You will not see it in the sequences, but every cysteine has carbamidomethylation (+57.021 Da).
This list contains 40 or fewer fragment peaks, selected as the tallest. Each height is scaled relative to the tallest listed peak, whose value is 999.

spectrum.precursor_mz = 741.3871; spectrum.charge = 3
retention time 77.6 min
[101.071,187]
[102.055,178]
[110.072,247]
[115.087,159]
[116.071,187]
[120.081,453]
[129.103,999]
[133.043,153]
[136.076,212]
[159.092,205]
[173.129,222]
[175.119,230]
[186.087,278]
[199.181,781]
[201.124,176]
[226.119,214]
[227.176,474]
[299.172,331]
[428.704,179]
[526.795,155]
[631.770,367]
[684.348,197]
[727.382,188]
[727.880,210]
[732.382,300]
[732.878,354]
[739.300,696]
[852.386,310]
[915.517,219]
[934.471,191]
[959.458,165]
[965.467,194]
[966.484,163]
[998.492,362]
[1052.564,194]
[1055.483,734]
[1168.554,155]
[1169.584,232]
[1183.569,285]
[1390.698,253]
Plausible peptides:
  ILEFNSKPNTLLLPNHADAD | high
Formula: C99H156N26O32
Theoretical neutral mass: 2221.1379 Da
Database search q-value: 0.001
Neutral mass: 2221.139 Da
Termini: one end was not made by the enzyme
Explained peaks:
* 199.18 = a2
* 739.30 = y7
* 227.18 = b2
* 120.08 = imm(F)
* 998.49 = y18(2+)
* 852.39 = y8
* 1390.70 = y13
* 110.07 = imm(H)
* 965.47 = y9
* 102.06 = imm(E)

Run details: Recorded for this sample: material: tempeh; extract: SDS lysate, S-Trap tryptic peptides. The protease here was trypsin. Recorded with HCD fragmentation (instrument: Orbitrap Exploris 480).